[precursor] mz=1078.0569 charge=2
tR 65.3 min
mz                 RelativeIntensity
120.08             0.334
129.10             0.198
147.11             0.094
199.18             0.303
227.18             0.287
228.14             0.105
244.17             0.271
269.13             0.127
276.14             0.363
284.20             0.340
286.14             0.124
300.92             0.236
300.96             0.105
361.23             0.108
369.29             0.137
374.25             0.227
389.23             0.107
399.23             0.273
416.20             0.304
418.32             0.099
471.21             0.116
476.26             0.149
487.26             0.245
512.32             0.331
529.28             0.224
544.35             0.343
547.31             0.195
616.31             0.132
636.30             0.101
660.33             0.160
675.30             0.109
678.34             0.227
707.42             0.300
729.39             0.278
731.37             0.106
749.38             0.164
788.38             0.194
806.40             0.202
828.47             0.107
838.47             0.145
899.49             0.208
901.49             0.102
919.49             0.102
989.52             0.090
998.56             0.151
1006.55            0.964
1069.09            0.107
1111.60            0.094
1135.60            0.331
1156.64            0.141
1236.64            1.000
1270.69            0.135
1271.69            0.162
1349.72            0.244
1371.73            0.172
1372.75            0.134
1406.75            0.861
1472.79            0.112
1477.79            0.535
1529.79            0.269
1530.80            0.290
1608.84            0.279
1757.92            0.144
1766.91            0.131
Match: AGFLSAMAGITEPAMYGINLK
Reliability: 99%
Also possible: none
Modified residues: none
Elemental formula: C97H155N23O28S2
Monoisotopic mass: 2154.0853 Da
Precursor error: +6.5 ppm
Bond coverage: 15 of 20
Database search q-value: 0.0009
Termini: one end was not made by the enzyme
Stretches of unproven order: A1-F3, P13-A14, G17-I18, N19-L20
Labelled peaks: 120.08 imm F; 129.10 y1-H2O; 147.11 y1; 228.14 internal IN; 276.14 b3; 361.23 a4; 374.25 y3; 389.23 b4; 476.26 b5; 529.28 b6-H2O; 544.35 y5; 660.33 b7-H2O; 678.34 b7; 707.42 y6; 731.37 b8-H2O; 749.38 b8; 788.38 b9-H2O; 806.40 b9; 838.47 y7; 919.49 b10; 989.52 y9-NH3; 1006.55 y9; 1135.60 y10; 1236.64 y11; 1406.75 y13; 1477.79 y14; 1608.84 y15; 1766.91 y17

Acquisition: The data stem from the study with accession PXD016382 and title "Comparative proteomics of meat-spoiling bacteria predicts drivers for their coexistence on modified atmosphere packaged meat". Conditions of this sample: material: bacterial cells; medium: meat simulation medium; time: exponential growth phase. The digest was prepared with trypsin. Instrument: Q Exactive HF-X, HCD.